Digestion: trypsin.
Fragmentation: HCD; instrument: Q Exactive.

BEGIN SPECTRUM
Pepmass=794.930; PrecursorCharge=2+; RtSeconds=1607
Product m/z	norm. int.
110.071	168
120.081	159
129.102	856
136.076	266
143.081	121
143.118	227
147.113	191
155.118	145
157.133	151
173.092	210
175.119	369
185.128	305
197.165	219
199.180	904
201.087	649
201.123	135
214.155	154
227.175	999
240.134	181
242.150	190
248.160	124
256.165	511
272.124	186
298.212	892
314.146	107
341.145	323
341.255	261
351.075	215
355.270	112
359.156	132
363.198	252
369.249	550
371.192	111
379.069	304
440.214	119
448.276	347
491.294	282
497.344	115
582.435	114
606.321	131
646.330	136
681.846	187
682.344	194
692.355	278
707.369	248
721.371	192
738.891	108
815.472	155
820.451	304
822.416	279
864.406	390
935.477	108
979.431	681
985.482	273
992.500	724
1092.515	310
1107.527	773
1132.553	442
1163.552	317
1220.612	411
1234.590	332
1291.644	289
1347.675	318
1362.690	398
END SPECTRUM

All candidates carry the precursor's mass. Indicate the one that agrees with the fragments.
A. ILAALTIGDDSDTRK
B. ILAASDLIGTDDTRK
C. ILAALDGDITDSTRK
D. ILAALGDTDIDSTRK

It's C: ILAALDGDITDSTRK. The matched b and y ions number 11 for A, 9 for B, 16 for C and 13 for D.

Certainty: 99%
Peak annotations: y1-18 129.102, y1 147.113, a2 199.180, b2 227.175, int. LAA 256.165, b3 298.212, a4 341.255, b4 369.249, int. AALD 371.192, y4 491.294, y5 606.321, y12^2 646.330, y13^2 681.846, y13^2+i 682.344, y6 707.369, y7 820.451, y8 935.477, y9 992.500, y10 1107.527, y11 1220.612, y12 1291.644, y13 1362.690